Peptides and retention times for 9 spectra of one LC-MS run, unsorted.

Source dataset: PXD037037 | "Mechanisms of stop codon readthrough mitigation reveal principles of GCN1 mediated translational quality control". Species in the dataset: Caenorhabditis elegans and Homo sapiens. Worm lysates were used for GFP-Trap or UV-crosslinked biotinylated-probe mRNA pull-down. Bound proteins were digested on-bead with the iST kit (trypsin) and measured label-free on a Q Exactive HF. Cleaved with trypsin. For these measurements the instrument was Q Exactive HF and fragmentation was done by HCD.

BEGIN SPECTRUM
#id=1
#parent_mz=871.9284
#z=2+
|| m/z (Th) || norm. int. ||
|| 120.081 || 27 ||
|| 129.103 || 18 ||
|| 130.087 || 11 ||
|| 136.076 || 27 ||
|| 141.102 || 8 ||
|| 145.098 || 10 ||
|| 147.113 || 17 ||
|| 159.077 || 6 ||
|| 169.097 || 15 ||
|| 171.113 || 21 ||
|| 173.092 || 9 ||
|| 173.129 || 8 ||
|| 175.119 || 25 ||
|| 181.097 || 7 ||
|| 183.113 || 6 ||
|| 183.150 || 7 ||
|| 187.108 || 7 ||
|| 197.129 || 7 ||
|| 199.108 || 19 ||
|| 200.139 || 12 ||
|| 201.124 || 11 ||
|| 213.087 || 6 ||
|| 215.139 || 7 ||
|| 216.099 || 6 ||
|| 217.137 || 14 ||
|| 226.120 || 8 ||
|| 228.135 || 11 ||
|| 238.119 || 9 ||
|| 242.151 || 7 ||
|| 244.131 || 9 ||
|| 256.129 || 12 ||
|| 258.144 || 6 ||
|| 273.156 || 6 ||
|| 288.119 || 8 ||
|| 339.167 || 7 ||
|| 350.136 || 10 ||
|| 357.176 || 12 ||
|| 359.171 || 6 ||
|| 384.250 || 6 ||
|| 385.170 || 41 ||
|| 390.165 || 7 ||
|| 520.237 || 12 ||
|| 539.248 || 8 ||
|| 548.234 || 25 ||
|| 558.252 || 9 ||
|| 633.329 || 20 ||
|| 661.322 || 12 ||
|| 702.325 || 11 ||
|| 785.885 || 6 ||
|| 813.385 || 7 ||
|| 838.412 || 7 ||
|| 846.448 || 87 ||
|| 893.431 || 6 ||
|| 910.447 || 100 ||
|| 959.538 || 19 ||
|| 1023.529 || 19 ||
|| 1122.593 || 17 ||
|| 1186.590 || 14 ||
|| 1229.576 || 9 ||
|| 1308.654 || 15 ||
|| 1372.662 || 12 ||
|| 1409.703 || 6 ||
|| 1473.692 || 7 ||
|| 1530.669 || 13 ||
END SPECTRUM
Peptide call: TAPTGEYLPSGSFM[+15.9949]IR
Reliability: 0.99
Fragment ions: 175.119 -> y1, 813.385 -> y7, 910.447 -> y8, 1023.529 -> y9, 1186.590 -> y10, 1372.662 -> y12, 1473.692 -> y13, 785.885 -> y14++, 173.092 -> b2, 846.448 -> y8-CH4SO, 893.431 -> y8-NH3, 1122.593 -> y10-CH4SO, 1308.654 -> y12-CH4SO, 1409.703 -> y13-CH4SO, 539.248 -> b6-H2O, 145.098 -> a2, 242.151 -> a3, 238.119 -> internal-PTG-H2O, 256.129 -> internal-PTG, 288.119 -> internal-TGE, 350.136 -> internal-GEY, 385.170 -> internal-PTGE, 548.234 -> internal-PTGEY, 661.322 -> internal-PTGEYL, 120.081 -> immonium F, 136.076 -> immonium Y
RT: 117.6 min

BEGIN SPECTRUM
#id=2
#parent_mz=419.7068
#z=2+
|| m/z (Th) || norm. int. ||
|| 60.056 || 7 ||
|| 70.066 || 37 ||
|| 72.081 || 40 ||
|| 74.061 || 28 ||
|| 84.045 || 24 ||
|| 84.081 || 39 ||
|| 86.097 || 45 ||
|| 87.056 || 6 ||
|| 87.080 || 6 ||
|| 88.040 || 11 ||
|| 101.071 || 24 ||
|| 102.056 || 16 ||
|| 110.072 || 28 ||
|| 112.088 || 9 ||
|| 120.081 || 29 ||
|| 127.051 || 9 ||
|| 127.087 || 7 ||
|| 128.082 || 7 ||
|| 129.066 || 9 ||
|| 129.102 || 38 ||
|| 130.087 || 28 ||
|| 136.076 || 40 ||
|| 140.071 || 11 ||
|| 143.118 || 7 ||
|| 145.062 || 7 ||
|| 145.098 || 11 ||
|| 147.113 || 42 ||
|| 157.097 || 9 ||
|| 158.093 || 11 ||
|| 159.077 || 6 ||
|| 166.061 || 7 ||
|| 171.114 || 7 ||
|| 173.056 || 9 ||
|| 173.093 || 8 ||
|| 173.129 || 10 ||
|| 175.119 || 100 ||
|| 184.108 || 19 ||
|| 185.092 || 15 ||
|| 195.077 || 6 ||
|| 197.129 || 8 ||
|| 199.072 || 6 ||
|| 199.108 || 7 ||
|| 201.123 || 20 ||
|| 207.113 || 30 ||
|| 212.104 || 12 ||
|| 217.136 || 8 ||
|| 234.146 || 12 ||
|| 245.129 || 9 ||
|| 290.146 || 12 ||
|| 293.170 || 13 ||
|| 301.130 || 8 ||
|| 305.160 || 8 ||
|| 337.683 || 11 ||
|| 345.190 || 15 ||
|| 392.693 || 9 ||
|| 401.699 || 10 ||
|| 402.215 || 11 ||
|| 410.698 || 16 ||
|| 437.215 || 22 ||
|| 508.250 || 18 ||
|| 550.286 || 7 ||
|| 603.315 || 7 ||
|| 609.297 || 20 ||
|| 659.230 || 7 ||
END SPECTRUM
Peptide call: QTTAFDR
Reliability: 0.99
Fragment ions: 175.119 -> y1, 290.146 -> y2, 437.215 -> y3, 508.250 -> y4, 609.297 -> y5, 158.093 -> y1-NH3, 212.104 -> b2-H2O, 101.071 -> a1, 410.698 -> parent-H2O++, 74.061 -> immonium T, 84.045 -> immonium Q-NH3, 88.040 -> immonium D, 112.088 -> immonium R-NH3, 120.081 -> immonium F
RT: 20.9 min

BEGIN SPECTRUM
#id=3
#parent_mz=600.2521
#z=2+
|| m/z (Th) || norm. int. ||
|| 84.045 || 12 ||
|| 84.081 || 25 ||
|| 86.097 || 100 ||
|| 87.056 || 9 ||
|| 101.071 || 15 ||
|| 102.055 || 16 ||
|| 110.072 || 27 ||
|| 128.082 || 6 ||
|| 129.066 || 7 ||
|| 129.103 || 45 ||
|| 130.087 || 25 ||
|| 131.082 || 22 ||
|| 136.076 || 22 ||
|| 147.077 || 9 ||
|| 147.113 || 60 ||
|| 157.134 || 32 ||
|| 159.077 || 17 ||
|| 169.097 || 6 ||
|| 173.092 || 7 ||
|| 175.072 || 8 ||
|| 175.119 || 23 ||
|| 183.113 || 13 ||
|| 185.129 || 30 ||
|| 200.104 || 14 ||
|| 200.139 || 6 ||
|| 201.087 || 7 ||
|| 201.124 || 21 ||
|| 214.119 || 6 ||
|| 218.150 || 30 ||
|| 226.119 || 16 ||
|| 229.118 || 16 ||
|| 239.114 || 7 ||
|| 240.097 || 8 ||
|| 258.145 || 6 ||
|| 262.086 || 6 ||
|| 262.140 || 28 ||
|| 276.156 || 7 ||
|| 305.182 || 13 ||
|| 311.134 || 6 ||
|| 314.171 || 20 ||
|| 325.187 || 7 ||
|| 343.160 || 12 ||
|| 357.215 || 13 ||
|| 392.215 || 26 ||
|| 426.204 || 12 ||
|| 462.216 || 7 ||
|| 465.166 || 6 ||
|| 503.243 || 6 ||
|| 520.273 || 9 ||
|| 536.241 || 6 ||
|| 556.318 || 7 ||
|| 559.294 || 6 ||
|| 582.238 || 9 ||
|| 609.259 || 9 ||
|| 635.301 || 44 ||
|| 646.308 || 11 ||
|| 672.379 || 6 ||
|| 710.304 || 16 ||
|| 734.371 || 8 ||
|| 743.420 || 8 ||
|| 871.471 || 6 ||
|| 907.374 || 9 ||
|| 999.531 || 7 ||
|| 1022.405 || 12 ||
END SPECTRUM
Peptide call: LDNM[+15.9949]TM[+15.9949]DEAK
Reliability: 0.99
Fragment ions: 147.113 -> y1, 218.150 -> y2, 462.216 -> y4, 609.259 -> y5, 710.304 -> y6, 229.118 -> b2, 343.160 -> b3, 129.103 -> y1-H2O, 130.087 -> y1-NH3, 200.139 -> y2-H2O, 646.308 -> y6-CH4SO, 1022.405 -> y9-CH4SO, 201.124 -> a2, 84.045 -> immonium E-H2O, 84.081 -> immonium K-NH3, 86.097 -> immonium L/I, 87.056 -> immonium N, 102.055 -> immonium E
RT: 14.5 min

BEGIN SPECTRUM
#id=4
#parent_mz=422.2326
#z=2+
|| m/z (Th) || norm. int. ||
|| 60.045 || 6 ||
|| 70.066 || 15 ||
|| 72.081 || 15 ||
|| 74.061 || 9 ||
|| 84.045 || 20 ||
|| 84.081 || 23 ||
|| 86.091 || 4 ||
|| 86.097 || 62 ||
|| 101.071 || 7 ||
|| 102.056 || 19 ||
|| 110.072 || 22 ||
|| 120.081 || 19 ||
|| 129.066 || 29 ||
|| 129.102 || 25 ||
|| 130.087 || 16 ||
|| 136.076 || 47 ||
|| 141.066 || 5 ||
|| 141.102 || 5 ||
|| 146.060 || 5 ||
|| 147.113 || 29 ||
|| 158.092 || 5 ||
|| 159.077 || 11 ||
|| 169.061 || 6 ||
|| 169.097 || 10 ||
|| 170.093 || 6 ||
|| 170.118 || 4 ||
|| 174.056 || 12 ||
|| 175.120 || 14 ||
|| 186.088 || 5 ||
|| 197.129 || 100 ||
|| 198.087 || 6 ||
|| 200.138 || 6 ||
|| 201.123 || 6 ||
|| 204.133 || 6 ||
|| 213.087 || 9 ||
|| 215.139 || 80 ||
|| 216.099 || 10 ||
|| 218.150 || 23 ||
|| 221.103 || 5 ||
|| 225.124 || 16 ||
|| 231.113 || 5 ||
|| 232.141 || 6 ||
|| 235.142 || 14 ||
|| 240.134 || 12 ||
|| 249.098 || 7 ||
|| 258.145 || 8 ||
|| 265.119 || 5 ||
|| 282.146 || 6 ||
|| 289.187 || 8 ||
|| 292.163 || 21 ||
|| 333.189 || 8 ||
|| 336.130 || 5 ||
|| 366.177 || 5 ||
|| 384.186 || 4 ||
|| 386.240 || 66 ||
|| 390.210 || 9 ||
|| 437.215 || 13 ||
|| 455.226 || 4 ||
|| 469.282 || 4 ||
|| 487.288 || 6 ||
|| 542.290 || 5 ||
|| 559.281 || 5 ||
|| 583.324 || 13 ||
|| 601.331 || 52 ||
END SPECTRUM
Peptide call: EIGGTPAAK
Reliability: 0.99
Fragment ions: 147.113 -> y1, 218.150 -> y2, 289.187 -> y3, 386.240 -> y4, 487.288 -> y5, 601.331 -> y7, 129.102 -> y1-H2O, 130.087 -> y1-NH3, 200.138 -> y2-H2O, 201.123 -> y2-NH3, 469.282 -> y5-H2O, 235.142 -> y5-H2O++, 583.324 -> y7-H2O, 292.163 -> y7-H2O++, 225.124 -> b2-H2O, 282.146 -> b3-H2O, 102.056 -> a1, 215.139 -> a2, 141.066 -> internal-GT-H2O, 141.102 -> internal-PA-CO, 159.077 -> internal-GT, 169.097 -> internal-PA, 198.087 -> internal-GGT-H2O, 216.099 -> internal-GGT, 240.134 -> internal-PAA, 70.066 -> immonium P, 74.061 -> immonium T, 84.045 -> immonium E-H2O, 84.081 -> immonium K-NH3, 86.097 -> immonium L/I
RT: 19.2 min

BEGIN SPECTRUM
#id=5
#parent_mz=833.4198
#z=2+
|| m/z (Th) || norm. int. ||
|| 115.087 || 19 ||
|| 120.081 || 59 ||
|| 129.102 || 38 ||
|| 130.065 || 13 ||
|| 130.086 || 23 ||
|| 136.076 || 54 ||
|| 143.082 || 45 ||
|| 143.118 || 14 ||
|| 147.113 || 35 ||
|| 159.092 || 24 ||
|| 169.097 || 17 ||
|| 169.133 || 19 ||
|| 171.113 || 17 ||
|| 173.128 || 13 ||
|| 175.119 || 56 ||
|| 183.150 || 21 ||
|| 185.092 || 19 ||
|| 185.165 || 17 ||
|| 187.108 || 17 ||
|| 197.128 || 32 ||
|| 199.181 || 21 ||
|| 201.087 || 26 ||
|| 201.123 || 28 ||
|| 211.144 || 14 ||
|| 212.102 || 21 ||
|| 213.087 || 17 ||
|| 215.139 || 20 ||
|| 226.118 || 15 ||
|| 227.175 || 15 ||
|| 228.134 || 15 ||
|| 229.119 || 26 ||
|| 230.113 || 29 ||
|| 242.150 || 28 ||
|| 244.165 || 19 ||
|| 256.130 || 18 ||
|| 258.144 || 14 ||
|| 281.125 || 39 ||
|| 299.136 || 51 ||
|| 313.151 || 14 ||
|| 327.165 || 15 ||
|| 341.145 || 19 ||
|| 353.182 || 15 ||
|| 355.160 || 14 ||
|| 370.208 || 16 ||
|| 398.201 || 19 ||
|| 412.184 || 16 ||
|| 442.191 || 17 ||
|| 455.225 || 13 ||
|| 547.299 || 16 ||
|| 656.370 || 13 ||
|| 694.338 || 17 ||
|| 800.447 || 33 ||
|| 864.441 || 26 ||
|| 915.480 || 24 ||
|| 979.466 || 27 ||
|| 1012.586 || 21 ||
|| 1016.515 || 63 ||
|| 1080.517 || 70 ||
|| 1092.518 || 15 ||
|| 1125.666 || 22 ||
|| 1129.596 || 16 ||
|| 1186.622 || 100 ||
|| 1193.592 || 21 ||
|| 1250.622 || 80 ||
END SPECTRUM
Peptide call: AASSVGITDAVM[+15.9949]SWVR
Reliability: 0.99
Fragment ions: 175.119 -> y1, 547.299 -> y4, 694.338 -> y5, 864.441 -> y7, 979.466 -> y8, 1080.517 -> y9, 1193.592 -> y10, 1250.622 -> y11, 143.082 -> b2, 230.113 -> b3, 800.447 -> y7-CH4SO, 1016.515 -> y9-CH4SO, 1129.596 -> y10-CH4SO, 1186.622 -> y11-CH4SO, 212.102 -> b3-H2O, 299.136 -> b4-H2O, 398.201 -> b5-H2O, 455.225 -> b6-H2O, 115.087 -> a2, 159.092 -> immonium W
RT: 137.4 min

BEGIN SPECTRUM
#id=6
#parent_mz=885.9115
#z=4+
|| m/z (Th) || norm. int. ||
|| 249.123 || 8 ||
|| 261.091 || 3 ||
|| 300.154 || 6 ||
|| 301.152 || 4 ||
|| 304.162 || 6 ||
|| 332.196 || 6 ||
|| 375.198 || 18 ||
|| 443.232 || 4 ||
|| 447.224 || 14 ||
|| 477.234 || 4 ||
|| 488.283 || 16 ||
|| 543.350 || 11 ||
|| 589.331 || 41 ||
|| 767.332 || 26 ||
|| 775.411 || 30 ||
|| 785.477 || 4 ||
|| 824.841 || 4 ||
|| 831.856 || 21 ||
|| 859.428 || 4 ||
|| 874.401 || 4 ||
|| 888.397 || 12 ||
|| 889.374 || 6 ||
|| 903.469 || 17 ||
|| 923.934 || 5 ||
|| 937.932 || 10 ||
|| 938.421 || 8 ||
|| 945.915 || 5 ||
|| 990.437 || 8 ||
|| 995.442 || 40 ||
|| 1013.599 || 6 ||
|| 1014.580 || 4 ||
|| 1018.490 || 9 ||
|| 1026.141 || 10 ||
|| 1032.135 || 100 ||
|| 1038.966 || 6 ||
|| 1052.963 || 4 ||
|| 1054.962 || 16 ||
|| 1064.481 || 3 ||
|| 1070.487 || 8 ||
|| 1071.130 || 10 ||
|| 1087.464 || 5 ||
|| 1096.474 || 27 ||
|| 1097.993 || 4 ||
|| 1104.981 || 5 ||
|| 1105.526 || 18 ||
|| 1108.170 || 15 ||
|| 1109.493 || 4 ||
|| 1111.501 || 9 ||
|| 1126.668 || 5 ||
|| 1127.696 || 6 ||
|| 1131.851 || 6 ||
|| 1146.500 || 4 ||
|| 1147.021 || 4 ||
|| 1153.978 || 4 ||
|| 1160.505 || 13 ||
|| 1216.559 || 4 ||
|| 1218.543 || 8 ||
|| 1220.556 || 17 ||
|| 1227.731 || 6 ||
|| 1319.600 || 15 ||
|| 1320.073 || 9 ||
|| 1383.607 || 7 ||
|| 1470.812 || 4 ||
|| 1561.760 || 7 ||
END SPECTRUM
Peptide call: FALDPGGSSYDRERESPDEIVDSDQWTLAER
Reliability: 0.99
Fragment ions: 304.162 -> y2, 375.198 -> y3, 488.283 -> y4, 589.331 -> y5, 775.411 -> y6, 903.469 -> y7, 1018.490 -> y8, 1105.526 -> y9, 1220.556 -> y10, 1561.760 -> y13, 1032.135 -> y27+++, 1070.487 -> y28+++, 1108.170 -> y29+++, 1131.851 -> y30+++, 332.196 -> b3, 447.224 -> b4, 995.442 -> b10, 990.437 -> b18++, 1054.962 -> b19++, 1111.501 -> b20++, 1218.543 -> b22++, 1383.607 -> b25++, 443.232 -> y7-H2O++, 923.934 -> b17-H2O++, 300.154 -> internal-ALD
Apparently also in the isolation window: SNVNQTLEVELPTVVK (2+, m/z 885.49): 301.152 -> b3, 543.350 -> y5, 785.477 -> y7, 1126.668 -> y10
RT: 133.7 min

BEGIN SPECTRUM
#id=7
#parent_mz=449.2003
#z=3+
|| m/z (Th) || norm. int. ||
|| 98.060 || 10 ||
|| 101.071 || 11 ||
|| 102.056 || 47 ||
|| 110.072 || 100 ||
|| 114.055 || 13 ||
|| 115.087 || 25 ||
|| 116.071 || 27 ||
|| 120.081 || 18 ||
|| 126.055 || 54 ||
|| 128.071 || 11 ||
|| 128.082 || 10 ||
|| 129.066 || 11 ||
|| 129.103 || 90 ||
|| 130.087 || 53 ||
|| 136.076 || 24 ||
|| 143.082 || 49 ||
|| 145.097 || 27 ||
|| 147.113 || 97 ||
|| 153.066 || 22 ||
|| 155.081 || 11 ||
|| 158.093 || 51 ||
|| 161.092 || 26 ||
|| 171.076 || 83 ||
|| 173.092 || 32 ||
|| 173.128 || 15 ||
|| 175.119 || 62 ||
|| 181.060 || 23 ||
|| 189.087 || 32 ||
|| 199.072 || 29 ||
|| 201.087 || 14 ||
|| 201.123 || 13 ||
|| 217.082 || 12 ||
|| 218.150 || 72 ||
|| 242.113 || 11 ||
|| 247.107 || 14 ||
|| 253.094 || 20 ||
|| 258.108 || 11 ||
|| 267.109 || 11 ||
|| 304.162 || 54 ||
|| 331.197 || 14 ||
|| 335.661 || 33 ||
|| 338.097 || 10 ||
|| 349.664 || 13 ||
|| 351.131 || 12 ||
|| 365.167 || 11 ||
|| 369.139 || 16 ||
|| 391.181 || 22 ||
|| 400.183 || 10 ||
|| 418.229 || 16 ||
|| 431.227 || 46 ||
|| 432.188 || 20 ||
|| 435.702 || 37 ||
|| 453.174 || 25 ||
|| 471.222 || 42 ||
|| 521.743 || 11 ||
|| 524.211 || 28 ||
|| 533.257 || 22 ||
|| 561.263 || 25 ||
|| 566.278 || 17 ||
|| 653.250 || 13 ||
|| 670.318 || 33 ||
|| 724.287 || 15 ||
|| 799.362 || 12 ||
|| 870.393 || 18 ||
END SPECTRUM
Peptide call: ESSTAAEHDAEAK
Reliability: 0.99
Fragment ions: 147.113 -> y1, 218.150 -> y2, 418.229 -> y4, 533.257 -> y5, 670.318 -> y6, 335.661 -> y6++, 799.362 -> y7, 400.183 -> y7++, 870.393 -> y8, 435.702 -> y8++, 471.222 -> y9++, 521.743 -> y10++, 217.082 -> b2, 129.103 -> y1-H2O, 130.087 -> y1-NH3, 201.123 -> y2-NH3, 391.181 -> y7-H2O++, 199.072 -> b2-H2O, 102.056 -> a1, 189.087 -> a2, 453.174 -> internal-AEHD, 110.072 -> immonium H
RT: 10.6 min

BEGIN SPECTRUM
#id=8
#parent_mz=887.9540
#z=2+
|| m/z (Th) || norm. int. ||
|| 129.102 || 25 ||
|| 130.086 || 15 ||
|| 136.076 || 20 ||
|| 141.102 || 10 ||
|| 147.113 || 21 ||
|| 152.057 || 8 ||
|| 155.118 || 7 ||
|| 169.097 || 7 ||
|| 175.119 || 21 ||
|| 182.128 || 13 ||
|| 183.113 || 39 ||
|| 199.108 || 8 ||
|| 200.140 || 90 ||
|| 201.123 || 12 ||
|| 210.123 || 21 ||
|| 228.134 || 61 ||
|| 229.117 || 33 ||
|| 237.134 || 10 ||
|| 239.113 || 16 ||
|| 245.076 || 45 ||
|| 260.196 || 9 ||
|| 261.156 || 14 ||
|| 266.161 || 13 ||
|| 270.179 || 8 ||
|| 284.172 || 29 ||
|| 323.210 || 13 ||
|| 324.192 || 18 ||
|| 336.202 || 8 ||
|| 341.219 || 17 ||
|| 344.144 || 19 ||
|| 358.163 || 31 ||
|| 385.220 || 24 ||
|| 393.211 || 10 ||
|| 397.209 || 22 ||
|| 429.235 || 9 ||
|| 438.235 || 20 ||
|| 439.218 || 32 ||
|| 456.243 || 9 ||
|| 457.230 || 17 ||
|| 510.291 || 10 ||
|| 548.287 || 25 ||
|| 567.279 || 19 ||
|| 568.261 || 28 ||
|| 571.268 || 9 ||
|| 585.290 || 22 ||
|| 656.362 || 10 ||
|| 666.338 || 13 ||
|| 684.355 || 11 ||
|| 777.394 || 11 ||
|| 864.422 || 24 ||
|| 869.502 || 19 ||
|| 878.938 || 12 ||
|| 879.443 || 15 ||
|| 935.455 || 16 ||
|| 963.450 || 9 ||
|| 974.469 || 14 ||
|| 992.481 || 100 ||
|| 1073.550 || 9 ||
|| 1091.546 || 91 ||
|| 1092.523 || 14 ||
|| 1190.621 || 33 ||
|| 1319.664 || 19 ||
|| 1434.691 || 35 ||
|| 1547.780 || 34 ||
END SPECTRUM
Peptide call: QVLDEVVGASTQYTHK
Reliability: 0.99
Fragment ions: 147.113 -> y1, 284.172 -> y2, 385.220 -> y3, 548.287 -> y4, 777.394 -> y6, 864.422 -> y7, 935.455 -> y8, 992.481 -> y9, 1091.546 -> y10, 1190.621 -> y11, 1319.664 -> y12, 1434.691 -> y13, 1547.780 -> y14, 228.134 -> b2, 341.219 -> b3, 456.243 -> b4, 585.290 -> b5, 684.355 -> b6, 129.102 -> y1-H2O, 130.086 -> y1-NH3, 266.161 -> y2-H2O, 974.469 -> y9-H2O, 1073.550 -> y10-H2O, 210.123 -> b2-H2O, 323.210 -> b3-H2O, 324.192 -> b3-NH3, 438.235 -> b4-H2O, 439.218 -> b4-NH3, 567.279 -> b5-H2O, 568.261 -> b5-NH3, 666.338 -> b6-H2O, 200.140 -> a2, 656.362 -> a6, 878.938 -> parent-H2O++, 879.443 -> parent-NH3++, 201.123 -> internal-LD-CO, 229.117 -> internal-LD, 239.113 -> internal-TH, 245.076 -> internal-DE, 344.144 -> internal-DEV, 358.163 -> internal-LDE, 457.230 -> internal-VLDE, 136.076 -> immonium Y
RT: 95.1 min

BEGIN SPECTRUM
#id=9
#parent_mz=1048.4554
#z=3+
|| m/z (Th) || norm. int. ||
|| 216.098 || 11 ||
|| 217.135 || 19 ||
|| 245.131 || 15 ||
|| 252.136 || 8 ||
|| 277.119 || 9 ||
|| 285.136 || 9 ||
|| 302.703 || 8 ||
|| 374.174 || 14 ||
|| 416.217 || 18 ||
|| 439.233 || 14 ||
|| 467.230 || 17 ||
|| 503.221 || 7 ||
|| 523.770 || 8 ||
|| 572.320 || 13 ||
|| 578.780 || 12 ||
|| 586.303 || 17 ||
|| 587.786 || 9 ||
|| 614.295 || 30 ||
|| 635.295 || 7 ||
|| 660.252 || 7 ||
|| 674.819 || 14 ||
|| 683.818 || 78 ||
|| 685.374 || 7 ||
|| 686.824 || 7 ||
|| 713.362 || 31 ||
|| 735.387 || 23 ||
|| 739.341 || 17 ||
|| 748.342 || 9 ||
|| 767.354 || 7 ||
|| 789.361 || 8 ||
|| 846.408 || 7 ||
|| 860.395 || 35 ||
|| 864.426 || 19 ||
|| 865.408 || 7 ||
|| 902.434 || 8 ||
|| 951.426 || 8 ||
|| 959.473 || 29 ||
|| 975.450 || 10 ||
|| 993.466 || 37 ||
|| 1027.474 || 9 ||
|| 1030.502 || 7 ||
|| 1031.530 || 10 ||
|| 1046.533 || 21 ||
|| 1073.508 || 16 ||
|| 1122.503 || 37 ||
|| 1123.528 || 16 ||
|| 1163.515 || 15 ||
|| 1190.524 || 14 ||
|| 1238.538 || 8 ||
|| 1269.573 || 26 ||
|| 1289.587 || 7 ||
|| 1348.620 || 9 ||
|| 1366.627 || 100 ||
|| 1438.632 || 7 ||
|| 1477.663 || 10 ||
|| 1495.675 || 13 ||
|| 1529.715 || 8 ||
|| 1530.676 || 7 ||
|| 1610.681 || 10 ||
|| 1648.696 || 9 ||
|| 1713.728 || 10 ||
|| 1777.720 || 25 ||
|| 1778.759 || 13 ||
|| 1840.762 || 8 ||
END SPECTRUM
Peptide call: LSEHFVM[+15.9949]VNTEDDDEPFEEEYRPDGK
Reliability: 0.99
Fragment ions: 416.217 -> y4, 572.320 -> y5, 735.387 -> y6, 864.426 -> y7, 993.466 -> y8, 1122.503 -> y9, 1269.573 -> y10, 635.295 -> y10++, 1366.627 -> y11, 683.818 -> y11++, 1495.675 -> y12, 748.342 -> y12++, 1610.681 -> y13, 1840.762 -> y15, 467.230 -> b4, 614.295 -> b5, 713.362 -> b6, 860.395 -> b7, 959.473 -> b8, 1073.508 -> b9, 587.786 -> b10++, 1648.696 -> b14, 1777.720 -> b15, 846.408 -> y7-H2O, 975.450 -> y8-H2O, 1348.620 -> y11-H2O, 674.819 -> y11-H2O++, 1477.663 -> y12-H2O, 739.341 -> y12-H2O++, 578.780 -> b10-H2O++, 1713.728 -> b15-CH4SO, 439.233 -> a4, 586.303 -> a5, 685.374 -> a6, 216.098 -> internal-NT, 217.135 -> internal-PF-CO, 245.131 -> internal-PF, 277.119 -> internal-FE, 285.136 -> internal-HF, 374.174 -> internal-EPF
RT: 106.8 min